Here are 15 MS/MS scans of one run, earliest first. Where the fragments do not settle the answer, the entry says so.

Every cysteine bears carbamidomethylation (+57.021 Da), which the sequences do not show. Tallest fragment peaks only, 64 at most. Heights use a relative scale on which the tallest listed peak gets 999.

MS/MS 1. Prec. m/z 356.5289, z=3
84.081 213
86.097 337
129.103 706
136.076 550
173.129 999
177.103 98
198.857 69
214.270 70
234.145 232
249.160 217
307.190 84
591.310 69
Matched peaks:
ion	m/z
y2 +SK	234.15
b5	591.31
y1-H2O	129.10
a2	173.13
immonium K-NH3	84.08
immonium L/I	86.10
immonium Y	136.08
Interpretation: SIYLNKDSK, 0.90
Observed mass: 1066.565 Da

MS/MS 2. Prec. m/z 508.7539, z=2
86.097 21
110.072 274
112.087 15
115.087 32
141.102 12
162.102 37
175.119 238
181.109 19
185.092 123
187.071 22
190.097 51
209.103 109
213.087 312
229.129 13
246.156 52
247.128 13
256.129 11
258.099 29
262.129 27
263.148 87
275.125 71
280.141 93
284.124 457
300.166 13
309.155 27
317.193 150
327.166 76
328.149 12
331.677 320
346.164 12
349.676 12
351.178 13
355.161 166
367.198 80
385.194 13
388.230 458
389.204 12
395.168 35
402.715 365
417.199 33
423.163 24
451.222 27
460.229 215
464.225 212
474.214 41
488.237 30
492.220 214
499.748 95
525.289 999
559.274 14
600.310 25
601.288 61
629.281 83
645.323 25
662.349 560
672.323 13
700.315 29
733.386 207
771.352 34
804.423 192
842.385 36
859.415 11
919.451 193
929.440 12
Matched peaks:
ion	m/z
y1 +R	175.12
y2 +A	246.16
y3 +A	317.19
y4 +A	388.23
b6	629.28
b7 +A	700.32
b8 +A	771.35
b9 +A	842.39
y2-NH3	229.13
y3-NH3	300.17
a7	672.32
parent-H2O(2+)	499.75
immonium R-NH3	112.09
Interpretation: EAVDDVAAAR, 0.60
Observed mass: 1015.493 Da

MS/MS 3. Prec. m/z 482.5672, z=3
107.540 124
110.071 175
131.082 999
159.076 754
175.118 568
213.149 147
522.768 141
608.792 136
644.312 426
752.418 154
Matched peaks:
ion	m/z
y1 +R	175.12
y8(2+)	522.77
y10(2+) +GD	608.79
y11(2+) +A	644.31
b2 +SA	159.08
a2	131.08
immonium H	110.07
Interpretation: SAAGDEFRSNVHR, 0.90
Observed mass: 1444.680 Da

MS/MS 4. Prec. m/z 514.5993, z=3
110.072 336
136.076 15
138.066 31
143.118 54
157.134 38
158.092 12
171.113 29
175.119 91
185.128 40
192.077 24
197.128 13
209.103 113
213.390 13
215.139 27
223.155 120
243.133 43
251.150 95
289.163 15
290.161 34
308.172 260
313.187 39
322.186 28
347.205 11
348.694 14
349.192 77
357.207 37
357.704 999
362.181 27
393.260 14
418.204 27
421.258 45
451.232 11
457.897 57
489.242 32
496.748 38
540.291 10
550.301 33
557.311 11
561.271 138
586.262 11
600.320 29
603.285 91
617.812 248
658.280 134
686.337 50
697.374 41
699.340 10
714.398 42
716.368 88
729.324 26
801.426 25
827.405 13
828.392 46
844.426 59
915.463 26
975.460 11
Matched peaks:
ion	m/z
y1 +R	175.12
y3 +TA	347.21
y6 +PNR	714.40
y6(2+)	357.70
y8(2+) +YD	496.75
y9(2+) +E	561.27
y10(2+) +I	617.81
y11(2+) +H	686.34
y11(3+)	457.90
b2 +VA	171.11
b3 +H	308.17
b4 +I	421.26
b5 +E	550.30
b7 +YD	828.39
y1-NH3	158.09
y5-NH3	600.32
y6-NH3	697.37
y6-H2O(2+)	348.69
y6-NH3(2+)	349.19
y8-NH3	975.46
b3-H2O	290.16
a2	143.12
a4	393.26
int. AH	209.10
int. IE-CO	215.14
int. HI-CO	223.16
int. IE	243.13
int. HI	251.15
int. AHI	322.19
int. AHIE	451.23
int. PNRTA	540.29
immonium H	110.07
immonium Y	136.08
Interpretation: VAHIEYDPNRTAR, 0.99
Observed mass: 1540.776 Da

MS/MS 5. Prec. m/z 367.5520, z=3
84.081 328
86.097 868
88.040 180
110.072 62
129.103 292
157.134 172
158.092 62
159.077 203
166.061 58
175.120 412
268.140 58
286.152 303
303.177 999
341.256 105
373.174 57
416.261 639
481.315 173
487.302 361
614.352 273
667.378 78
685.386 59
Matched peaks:
ion	m/z
y1 +R	175.12
y2 +Q	303.18
y3 +L	416.26
y4 +A	487.30
b3 +KLV	341.26
b6 +GTD	614.35
b7 +A	685.39
y1-NH3	158.09
y2-NH3	286.15
b5-H2O	481.32
b7-H2O	667.38
int. GT	159.08
int. VGTD	373.17
immonium K-NH3	84.08
immonium L/I	86.10
immonium D	88.04
Interpretation: KLVGTDALQR, 0.99
Observed mass: 1099.634 Da

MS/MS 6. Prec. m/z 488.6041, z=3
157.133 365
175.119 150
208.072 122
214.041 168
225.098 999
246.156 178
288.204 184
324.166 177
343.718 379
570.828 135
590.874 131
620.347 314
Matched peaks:
ion	m/z
y1 +R	175.12
y2 +L	288.20
y5(2+) +IRE	343.72
y9(2+)	570.83
y10(2+) +V	620.35
b2 +SH	225.10
b3 +V	324.17
Interpretation: SHVLPEDIRELR, 0.90
Observed mass: 1462.790 Da

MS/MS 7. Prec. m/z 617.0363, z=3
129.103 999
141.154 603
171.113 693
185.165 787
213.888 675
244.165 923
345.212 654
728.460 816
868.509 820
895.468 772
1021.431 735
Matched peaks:
ion	m/z
y2 +PK	244.17
y3 +T	345.21
y7	728.46
y17(2+)	868.51
b2 +IG	171.11
b9	895.47
y1-H2O	129.10
Interpretation: IGAEVRPGDILVGKVTPK, 0.90
Observed mass: 1848.087 Da

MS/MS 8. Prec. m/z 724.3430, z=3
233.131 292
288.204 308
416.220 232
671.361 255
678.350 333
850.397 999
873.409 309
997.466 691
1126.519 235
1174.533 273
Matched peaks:
ion	m/z
y4	416.22
y6 +YV	678.35
y8 +GD	850.40
y9 +F	997.47
y10 +E	1126.52
b5	671.36
b7 +SD	873.41
b10 +TAE	1174.53
Interpretation: QRWSISDTAEFGDYVSGPR, 0.90
Observed mass: 2170.007 Da

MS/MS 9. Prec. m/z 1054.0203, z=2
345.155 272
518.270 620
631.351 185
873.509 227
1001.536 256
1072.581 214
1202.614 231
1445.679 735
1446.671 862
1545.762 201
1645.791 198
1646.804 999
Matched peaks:
ion	m/z
y5	518.27
y6 +I	631.35
y9 +EQI	1001.54
y10 +A	1072.58
y13 +DEE	1445.68
y15 +TV	1645.79
b4-H2O	345.16
y13 M+1	1446.67
Interpretation: FAGSVTVDEEAEQIIANGTR, 0.90
Observed mass: 2106.026 Da

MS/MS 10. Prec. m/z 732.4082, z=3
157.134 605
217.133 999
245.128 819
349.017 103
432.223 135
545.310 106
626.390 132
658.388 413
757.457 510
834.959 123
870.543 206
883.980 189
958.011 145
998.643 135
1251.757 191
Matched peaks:
ion	m/z
y3 +QER	432.22
y4 +I	545.31
y5 +L	658.39
y6 +V	757.46
y7 +L	870.54
y8 +K	998.64
y11 +GPV	1251.76
y11(2+)	626.39
y16(2+)	883.98
a2	157.13
int. PF-CO	217.13
int. PF	245.13
Interpretation: AIPFVDEGDGPVKLVLIQER, 0.90
Observed mass: 2194.203 Da

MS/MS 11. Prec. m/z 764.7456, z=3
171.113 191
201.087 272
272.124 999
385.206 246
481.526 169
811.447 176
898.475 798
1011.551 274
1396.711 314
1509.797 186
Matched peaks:
ion	m/z
y7	811.45
y8 +S	898.48
y9 +I	1011.55
y14	1396.71
y15 +L	1509.80
b3 +AAE	272.12
b4 +I	385.21
int. VA	171.11
int. AE	201.09
Interpretation: AAEIVAEVLGADAAISLSHEIGR, 0.90
Observed mass: 2291.215 Da

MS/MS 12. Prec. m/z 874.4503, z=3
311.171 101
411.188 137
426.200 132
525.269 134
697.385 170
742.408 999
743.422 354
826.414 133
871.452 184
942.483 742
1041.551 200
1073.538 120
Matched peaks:
ion	m/z
y8	742.41
y9 +E	871.45
y10 +A	942.48
y11 +V	1041.55
b7	697.39
b8 +E	826.41
b4-NH3	411.19
int. PAAA	311.17
Interpretation: QLDALGVEYTYVDLVAEPAAADVAK, 0.90
Observed mass: 2620.329 Da

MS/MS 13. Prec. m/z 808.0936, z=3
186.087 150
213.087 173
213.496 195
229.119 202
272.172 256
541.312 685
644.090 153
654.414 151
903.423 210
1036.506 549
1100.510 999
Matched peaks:
ion	m/z
y2 +PR	272.17
y5 +PTA	541.31
y10	1100.51
b6	654.41
y10-CH4SO	1036.51
int. NA	186.09
int. PD	213.09
int. ID	229.12
Interpretation: LTILNVLNAAIDAPDEM[Oxidation]APTAPR, 0.60
Observed mass: 2421.259 Da

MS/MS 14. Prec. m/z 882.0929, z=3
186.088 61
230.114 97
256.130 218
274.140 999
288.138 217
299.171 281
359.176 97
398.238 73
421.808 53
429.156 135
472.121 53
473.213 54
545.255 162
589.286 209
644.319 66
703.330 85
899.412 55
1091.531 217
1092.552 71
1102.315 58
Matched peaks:
ion	m/z
y3 +PAS	274.14
b3 +GMV	288.14
b4 +A	359.18
b5 +W	545.26
b6 +V	644.32
y3-H2O	256.13
b9-NH3	899.41
int. TQ	230.11
int. QTGW	473.21
Interpretation: GMVAWVNGTPTDDVLTQIQTGWPAS, 0.60
Observed mass: 2643.257 Da

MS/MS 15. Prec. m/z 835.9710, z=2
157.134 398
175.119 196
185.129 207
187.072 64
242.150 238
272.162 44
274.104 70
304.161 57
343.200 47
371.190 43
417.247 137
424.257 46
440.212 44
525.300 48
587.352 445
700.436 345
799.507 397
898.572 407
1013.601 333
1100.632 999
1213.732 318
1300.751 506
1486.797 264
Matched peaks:
ion	m/z
y1 +R	175.12
y2 +E	304.16
y3 +I	417.25
y5 +GL	587.35
y6 +L	700.44
y7 +V	799.51
y8 +V	898.57
y9 +D	1013.60
y10 +S	1100.63
y12 +SL	1300.75
y14 +GE	1486.80
b2 +AL	185.13
b3 +G	242.15
b4 +E	371.19
b5-H2O	440.21
a2	157.13
a4	343.20
int. GE	187.07
int. GES	274.10
Interpretation: ALGESLSDVVLGLIER, 0.99
Observed mass: 1669.927 Da

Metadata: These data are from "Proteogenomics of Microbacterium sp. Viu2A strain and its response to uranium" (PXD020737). Derived from Microbacterium sp. Shotgun proteomics of the bacterium Microbacterium sp. Viu2A exposed to 10 µM uranyl nitrate versus an unexposed control. Cells were sampled 30 min, 4 h and 24 h after exposure, and proteins were identified against a database derived from the strain's complete genome. Conditions of this sample: strain: Viu2A. Enzyme: trypsin. Acquisition instrument: Q Exactive HF.